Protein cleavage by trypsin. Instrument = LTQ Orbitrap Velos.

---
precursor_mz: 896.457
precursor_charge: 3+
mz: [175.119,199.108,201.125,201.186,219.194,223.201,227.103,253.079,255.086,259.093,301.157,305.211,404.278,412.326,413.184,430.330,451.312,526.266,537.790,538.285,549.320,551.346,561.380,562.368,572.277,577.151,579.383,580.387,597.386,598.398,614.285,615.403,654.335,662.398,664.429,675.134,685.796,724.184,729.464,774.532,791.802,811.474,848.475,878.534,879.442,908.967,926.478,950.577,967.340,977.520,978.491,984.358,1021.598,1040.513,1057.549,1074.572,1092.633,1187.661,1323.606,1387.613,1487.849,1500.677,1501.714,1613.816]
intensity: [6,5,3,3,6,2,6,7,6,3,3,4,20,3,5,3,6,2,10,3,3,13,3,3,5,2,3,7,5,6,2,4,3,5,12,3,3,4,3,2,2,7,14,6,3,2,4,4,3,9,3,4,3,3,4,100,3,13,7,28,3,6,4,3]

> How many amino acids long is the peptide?
19 residues.

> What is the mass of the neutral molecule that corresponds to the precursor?
Mass (neutral) 2686.349 Da, computed as (m/z − 1.00728) × 3.

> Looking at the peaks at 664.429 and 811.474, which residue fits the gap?
For a gap of 147.045, the match is methionine (M) with oxidation, with residue mass 147.035.

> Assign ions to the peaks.
175.119: y1
549.320: y4
662.398: y5
848.475: y6
977.520: y7
1074.572: y8
537.790: y8++
1187.661: y9
404.278: b1
551.346: b2
664.429: b3
811.474: b4
926.478: b5
1387.613: b9
1500.677: b10
1613.816: b11
1057.549: y8-NH3
199.108: PE-CO internal
227.103: PE internal
413.184: PEW internal
526.266: LPEW internal
305.211: cleaved tag

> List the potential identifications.
(+304.21)-VFIM(+15.99)DNCEDILPEWLQFVR, 99%

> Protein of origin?
Heat shock protein 90 (Q5DK78), residues 322 to 340.

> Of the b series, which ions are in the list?
b1, b2, b3, b4, b5, b9, b10 and b11.

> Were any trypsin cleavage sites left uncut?
Zero.